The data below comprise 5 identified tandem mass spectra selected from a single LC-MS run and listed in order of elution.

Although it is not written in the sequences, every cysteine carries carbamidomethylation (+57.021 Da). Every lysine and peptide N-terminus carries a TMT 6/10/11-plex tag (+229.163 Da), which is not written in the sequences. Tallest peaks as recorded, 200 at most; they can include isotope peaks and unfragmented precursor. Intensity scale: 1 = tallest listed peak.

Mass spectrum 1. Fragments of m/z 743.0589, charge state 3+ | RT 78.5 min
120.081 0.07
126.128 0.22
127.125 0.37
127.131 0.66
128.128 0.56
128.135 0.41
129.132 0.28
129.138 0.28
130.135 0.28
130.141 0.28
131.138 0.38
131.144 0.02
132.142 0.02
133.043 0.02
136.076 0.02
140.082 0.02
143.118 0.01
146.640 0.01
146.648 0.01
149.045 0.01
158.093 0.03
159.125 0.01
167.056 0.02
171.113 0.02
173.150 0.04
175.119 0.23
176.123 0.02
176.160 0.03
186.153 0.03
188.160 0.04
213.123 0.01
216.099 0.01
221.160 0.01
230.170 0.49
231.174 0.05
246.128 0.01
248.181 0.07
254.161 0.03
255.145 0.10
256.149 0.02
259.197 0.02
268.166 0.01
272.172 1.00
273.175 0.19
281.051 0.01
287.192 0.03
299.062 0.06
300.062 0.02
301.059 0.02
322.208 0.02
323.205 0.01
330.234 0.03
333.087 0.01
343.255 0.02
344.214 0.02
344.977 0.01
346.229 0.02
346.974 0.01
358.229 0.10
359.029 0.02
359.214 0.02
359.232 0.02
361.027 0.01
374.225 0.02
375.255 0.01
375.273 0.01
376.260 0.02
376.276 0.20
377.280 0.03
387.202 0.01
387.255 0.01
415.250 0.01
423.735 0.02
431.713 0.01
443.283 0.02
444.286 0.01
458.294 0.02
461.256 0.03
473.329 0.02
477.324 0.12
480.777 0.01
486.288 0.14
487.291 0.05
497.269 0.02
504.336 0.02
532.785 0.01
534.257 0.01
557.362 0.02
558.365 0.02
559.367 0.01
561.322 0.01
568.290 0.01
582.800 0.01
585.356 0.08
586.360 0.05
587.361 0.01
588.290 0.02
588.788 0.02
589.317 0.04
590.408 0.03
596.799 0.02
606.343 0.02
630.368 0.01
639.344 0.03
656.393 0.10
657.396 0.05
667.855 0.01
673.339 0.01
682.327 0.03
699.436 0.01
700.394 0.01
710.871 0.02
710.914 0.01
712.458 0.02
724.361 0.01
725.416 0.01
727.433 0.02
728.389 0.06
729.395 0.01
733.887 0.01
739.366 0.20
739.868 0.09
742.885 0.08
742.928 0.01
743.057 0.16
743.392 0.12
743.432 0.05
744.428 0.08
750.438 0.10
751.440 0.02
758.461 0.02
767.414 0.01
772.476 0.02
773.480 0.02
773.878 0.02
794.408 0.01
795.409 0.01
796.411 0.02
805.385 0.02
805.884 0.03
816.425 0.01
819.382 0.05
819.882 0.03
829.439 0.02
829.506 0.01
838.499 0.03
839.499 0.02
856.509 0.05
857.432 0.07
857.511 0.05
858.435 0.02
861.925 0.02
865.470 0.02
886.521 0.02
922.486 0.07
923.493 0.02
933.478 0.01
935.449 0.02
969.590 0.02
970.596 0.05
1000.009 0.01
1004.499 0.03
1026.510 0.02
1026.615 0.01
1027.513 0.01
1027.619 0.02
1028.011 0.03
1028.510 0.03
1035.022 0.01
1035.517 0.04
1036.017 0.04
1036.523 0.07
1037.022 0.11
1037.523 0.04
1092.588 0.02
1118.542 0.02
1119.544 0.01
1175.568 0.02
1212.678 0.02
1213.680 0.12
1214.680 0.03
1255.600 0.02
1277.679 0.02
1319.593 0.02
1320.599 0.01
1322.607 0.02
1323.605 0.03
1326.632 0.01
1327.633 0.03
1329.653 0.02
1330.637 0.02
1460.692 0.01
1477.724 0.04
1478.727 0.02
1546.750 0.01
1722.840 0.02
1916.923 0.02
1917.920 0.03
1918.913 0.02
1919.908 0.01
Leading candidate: GSSQREFNGLGDCLTK, 99%
Mods: only the fixed ones
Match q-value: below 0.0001
Fragment annotation:
imm. F	120.08
reporter ion	126.13
reporter ion	127.13
reporter ion	127.13
reporter ion	128.13
reporter ion	128.14
reporter ion	129.13
reporter ion	129.14
reporter ion	130.14
reporter ion	130.14
reporter ion	131.14
reporter ion	131.14
reporter ion iso1	132.14
imm. C(cam)	133.04
whole tag	230.17
whole tag iso1	231.17
a1	259.20
b1	287.19
internal GDC	333.09
a2	346.23
b2	374.23
y1	376.28
y1 iso1	377.28
b3	461.26
y2	477.32
a4	561.32
b8++	568.29
b9-NH3++	588.29
b9-NH3++ iso1	588.79
b4	589.32
y3	590.41
b9++	596.80
b11-NH3++	673.34
b5-NH3	728.39
b5-NH3 iso1	729.40
b12++	739.37
b12++ iso1	739.87
precursor+++	743.06
precursor+++ iso1	743.39
y4	750.44
y4 iso1	751.44
b13++	819.38
b13++ iso1	819.88
b6-NH3	857.43
b6-NH3 iso1	858.44
y5	865.47
y6	922.49
y6 iso1	923.49
b7-NH3	1004.50
y8	1092.59
b8-NH3	1118.54
b8-NH3 iso1	1119.54
b9-NH3	1175.57
b12-NH3	1460.69
b12	1477.72
b12 iso1	1478.73

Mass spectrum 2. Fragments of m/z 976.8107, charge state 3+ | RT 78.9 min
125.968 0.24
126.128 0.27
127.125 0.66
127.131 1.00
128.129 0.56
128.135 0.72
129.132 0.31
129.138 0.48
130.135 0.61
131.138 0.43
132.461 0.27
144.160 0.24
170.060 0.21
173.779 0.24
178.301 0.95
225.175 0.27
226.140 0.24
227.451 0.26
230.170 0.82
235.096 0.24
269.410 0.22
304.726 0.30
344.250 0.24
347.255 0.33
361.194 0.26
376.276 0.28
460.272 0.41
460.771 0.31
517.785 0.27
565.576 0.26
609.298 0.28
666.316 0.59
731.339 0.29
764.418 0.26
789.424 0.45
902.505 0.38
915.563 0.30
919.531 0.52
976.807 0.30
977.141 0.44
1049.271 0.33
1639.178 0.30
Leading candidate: REDEEESLNEVGYDDIGGCRK, 90%
Mods: only the fixed ones
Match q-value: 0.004
Fragment annotation:
reporter ion	126.13
reporter ion	127.13
reporter ion	127.13
reporter ion	128.13
reporter ion	128.14
reporter ion	129.13
reporter ion	129.14
reporter ion	130.14
reporter ion	131.14
whole tag	230.17
y1	376.28
y6++	460.27
y6++ iso1	460.77
y7++	517.79
b8++	609.30
b9++	666.32
y5-NH3	789.42
y6-NH3	902.51
y6	919.53
precursor+++	976.81
precursor+++ iso1	977.14

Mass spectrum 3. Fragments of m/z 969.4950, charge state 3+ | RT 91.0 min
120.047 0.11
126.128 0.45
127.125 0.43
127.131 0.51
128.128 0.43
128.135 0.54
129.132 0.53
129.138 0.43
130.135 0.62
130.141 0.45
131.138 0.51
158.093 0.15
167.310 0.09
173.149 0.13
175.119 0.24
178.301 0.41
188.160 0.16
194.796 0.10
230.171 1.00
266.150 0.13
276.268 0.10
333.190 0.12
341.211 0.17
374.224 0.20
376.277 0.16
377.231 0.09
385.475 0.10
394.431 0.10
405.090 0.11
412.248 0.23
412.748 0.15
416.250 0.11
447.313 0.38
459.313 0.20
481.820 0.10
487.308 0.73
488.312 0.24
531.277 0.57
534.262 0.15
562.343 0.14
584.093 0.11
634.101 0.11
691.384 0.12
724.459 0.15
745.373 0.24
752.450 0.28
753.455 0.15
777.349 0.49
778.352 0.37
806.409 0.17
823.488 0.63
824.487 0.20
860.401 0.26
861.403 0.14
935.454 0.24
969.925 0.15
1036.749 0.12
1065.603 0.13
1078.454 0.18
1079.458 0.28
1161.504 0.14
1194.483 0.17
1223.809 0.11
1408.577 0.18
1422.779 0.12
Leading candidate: GSLPPAALESSDSTNTTIEDEDAK, 90%
Mods: only the fixed ones
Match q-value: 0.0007
Fragment annotation:
reporter ion	126.13
reporter ion	127.13
reporter ion	127.13
reporter ion	128.13
reporter ion	128.14
reporter ion	129.13
reporter ion	129.14
reporter ion	130.14
reporter ion	130.14
reporter ion	131.14
whole tag	230.17
internal PPA	266.15
b2	374.22
y1	376.28
y2	447.31
a3	459.31
b3	487.31
b3 iso1	488.31
y3	562.34
y4	691.38
a6	724.46
b6	752.45
b6 iso1	753.46
y5	806.41
b7	823.49
b7 iso1	824.49
y6	935.45
Probable co-eluting peptide: WDVDDWDNENSSAR/2 at m/z 969.43, with y1 175.12, y3 333.19, b2 531.28, y5 534.26, b4 745.37, y7 777.35, b5 860.40, y9 1078.45, b7 1161.50

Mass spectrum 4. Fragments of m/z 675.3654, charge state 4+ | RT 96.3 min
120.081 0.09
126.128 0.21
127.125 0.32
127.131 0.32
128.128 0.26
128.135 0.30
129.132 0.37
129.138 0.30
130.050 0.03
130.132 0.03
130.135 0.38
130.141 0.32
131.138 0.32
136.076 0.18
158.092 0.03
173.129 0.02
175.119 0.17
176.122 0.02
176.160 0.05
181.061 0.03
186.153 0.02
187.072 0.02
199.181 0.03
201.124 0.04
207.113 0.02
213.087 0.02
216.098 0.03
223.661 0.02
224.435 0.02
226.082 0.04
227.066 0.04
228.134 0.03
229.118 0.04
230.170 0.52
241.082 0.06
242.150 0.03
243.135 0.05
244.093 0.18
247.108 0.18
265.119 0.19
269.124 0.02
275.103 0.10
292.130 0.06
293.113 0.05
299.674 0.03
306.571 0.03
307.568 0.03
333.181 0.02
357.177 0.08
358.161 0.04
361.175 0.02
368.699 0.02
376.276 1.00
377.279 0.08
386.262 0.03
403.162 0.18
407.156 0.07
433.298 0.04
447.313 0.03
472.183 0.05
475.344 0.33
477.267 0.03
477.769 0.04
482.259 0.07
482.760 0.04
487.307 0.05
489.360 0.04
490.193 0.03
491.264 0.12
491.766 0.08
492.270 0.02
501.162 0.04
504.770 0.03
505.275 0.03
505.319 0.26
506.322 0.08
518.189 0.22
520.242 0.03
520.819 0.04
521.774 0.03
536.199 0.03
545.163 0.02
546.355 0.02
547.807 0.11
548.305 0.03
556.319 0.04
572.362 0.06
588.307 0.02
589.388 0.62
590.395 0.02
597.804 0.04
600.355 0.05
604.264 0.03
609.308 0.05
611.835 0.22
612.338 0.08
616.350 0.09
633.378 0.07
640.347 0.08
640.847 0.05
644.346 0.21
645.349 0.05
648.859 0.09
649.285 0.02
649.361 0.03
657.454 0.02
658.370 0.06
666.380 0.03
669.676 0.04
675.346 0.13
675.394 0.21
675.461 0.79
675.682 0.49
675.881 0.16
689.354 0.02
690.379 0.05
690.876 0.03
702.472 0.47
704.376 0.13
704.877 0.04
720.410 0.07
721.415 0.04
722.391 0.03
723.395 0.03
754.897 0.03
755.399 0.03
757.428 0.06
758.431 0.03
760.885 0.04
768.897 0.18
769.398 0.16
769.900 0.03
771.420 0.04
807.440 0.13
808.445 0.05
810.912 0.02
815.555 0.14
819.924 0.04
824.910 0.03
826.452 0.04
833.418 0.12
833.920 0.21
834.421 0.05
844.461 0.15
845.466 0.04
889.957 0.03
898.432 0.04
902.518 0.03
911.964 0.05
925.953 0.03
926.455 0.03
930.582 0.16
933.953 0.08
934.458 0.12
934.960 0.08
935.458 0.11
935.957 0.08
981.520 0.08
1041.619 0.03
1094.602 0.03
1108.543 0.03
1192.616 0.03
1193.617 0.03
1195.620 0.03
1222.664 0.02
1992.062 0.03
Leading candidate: EGLDISHLQGQEELLSSQEK, 99%
Mods: only the fixed ones
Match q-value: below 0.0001
Fragment annotation:
reporter ion	126.13
reporter ion	127.13
reporter ion	127.13
reporter ion	128.13
reporter ion	128.14
reporter ion	129.13
reporter ion	129.14
reporter ion	130.13
reporter ion	130.14
reporter ion	130.14
reporter ion	131.14
whole tag	230.17
y1	376.28
y1 iso1	377.28
b7-H2O++	482.26
b7-H2O++ iso1	482.76
y2-H2O	487.31
b7++	491.26
b7++ iso1	491.77
b7++ iso2	492.27
y2	505.32
y2 iso1	506.32
b8++	547.81
b8++ iso1	548.31
b9++	611.84
b9++ iso1	612.34
y3-NH3	616.35
y3	633.38
b10++	640.35
b10++ iso1	640.85
b4	644.35
b4 iso1	645.35
b11++	704.38
b11++ iso1	704.88
y4	720.41
y4 iso1	721.42
b5	757.43
b5 iso1	758.43
b12++	768.90
b12++ iso1	769.40
b12++ iso2	769.90
y5	807.44
y5 iso1	808.45
b13-NH3++	824.91
b6-H2O	826.45
b13++	833.42
b13++ iso1	833.92
b13++ iso2	834.42
b6	844.46
b6 iso1	845.47
b14++	889.96
y6-H2O	902.52
b7	981.52
b8	1094.60
b9	1222.66

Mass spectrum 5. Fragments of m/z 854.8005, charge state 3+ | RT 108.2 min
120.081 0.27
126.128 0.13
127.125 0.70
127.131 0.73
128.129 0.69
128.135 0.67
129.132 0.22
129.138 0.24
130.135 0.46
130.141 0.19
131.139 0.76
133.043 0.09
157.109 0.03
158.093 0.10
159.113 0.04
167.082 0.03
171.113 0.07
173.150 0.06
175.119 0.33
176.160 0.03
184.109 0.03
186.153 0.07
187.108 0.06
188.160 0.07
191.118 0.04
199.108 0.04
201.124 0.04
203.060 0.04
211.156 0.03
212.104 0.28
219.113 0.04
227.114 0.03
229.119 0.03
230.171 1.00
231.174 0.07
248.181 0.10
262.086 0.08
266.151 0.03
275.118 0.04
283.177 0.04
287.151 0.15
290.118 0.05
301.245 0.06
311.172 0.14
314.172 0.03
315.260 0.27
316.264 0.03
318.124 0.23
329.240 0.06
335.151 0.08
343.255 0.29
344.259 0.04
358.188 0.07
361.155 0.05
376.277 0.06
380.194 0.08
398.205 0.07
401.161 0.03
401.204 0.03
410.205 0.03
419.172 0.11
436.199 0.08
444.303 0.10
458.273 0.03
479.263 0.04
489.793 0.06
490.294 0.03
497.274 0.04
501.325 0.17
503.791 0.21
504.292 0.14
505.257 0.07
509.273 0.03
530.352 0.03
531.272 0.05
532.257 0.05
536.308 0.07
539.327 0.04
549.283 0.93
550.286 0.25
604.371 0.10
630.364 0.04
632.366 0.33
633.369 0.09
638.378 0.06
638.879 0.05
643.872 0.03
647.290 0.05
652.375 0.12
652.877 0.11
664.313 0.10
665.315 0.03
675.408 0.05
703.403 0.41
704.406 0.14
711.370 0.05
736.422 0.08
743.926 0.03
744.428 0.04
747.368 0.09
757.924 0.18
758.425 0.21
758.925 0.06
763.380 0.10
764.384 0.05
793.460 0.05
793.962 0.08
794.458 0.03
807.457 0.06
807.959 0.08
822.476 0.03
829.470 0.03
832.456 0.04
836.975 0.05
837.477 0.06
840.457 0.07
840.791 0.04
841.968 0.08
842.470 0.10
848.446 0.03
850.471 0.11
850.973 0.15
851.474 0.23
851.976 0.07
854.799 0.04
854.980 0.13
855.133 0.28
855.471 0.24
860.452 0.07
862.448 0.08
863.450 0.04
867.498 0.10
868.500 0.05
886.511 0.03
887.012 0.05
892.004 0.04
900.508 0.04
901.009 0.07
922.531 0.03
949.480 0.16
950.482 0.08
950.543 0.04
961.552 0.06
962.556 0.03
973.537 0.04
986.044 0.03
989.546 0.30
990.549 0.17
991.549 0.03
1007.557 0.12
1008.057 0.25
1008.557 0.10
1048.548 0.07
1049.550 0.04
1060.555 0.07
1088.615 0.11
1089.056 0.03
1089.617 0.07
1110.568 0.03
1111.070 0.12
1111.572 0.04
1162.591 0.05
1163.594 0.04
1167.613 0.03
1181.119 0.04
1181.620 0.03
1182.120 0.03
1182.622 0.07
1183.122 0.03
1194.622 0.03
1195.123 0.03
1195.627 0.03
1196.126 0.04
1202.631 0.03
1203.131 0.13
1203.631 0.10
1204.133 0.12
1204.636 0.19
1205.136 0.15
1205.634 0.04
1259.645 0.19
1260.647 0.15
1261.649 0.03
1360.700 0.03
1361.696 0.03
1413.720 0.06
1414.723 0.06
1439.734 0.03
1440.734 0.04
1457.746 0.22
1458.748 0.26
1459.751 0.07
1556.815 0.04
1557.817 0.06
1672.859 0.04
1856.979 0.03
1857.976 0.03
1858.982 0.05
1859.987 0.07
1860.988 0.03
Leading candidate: LTGMAFRVPTPNVSVVDLTCR, 99%
Mods: only the fixed ones
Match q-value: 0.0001
Fragment annotation:
imm. F	120.08
reporter ion	126.13
reporter ion	127.13
reporter ion	127.13
reporter ion	128.13
reporter ion	128.14
reporter ion	129.13
reporter ion	129.14
reporter ion	130.14
reporter ion	130.14
reporter ion	131.14
imm. C(cam)	133.04
y1-H2O	157.11
y1-NH3	158.09
internal VS-CO	159.11
internal PT-CO	171.11
y1	175.12
internal PN-CO	184.11
internal VS	187.11
internal AF-CO	191.12
internal PT	199.11
internal DL-CO	201.12
internal PN	212.10
internal AF	219.11
internal DL	229.12
whole tag	230.17
whole tag iso1	231.17
internal TC	262.09
internal TGM	290.12
internal PNV	311.17
internal VVD	314.17
a1	315.26
a1 iso1	316.26
y2-NH3	318.12
y2	335.15
b1	343.26
b1 iso1	344.26
internal TGMA	361.16
internal PNVS	398.21
internal SVVD	401.20
internal PTPN	410.21
y3-NH3	419.17
y3	436.20
b2	444.30
internal PNVSV	497.27
b3	501.33
b7++	503.79
b7++ iso1	504.29
internal PTPNV	509.27
y4-H2O	531.27
y4-NH3	532.26
y4	549.28
y4 iso1	550.29
a4	604.37
b4	632.37
b4 iso1	633.37
b10++	652.38
b10++ iso1	652.88
y5	664.31
y5 iso1	665.32
a5	675.41
b5	703.40
b5 iso1	704.41
b12++	757.92
b12++ iso1	758.43
b12++ iso2	758.93
y6	763.38
y6 iso1	764.38
b13++	807.46
b13++ iso1	807.96
a6	822.48
b6-H2O	832.46
b14-H2O++	841.97
b14-H2O++ iso1	842.47
y15-NH3++	848.45
b6	850.47
b14++	850.97
b14++ iso1	851.47
b14++ iso2	851.98
precursor+++	854.80
y7	862.45
y7 iso1	863.45
b15++	900.51
b15++ iso1	901.01
y8	949.48
y8 iso1	950.48
b7-NH3	989.55
b7-NH3 iso1	990.55
b7-NH3 iso2	991.55
b17++	1007.56
b17++ iso1	1008.06
b17++ iso2	1008.56
y9	1048.55
y9 iso1	1049.55
b8-NH3	1088.62
b8-NH3 iso1	1089.62
y20++	1110.57
y10	1162.59
y10 iso1	1163.59
y11	1259.65
y11 iso1	1260.65
y11 iso2	1261.65
y12	1360.70
y12 iso1	1361.70
y13-H2O	1439.73
y13-H2O iso1	1440.73
y13	1457.75
y13 iso1	1458.75
y13 iso2	1459.75
y14	1556.82
y14 iso1	1557.82
y16	1859.99
y16 iso1	1860.99
Probable co-eluting peptide: VCGSNLLSICK/2 at m/z 854.98, with y1 376.28, y2 536.31, y4 736.42, b5 747.37, b6 860.45, b7 973.54

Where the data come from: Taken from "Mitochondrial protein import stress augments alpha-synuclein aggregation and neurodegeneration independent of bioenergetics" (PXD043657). Sample organism: Mus musculus. Sample details: material: spinal cord, Triton X-100 insoluble fraction; extract: 0.5% Triton X-100 insoluble fraction. The digestion used trypsin. Tandem mass spectra were obtained on Orbitrap Fusion Lumos.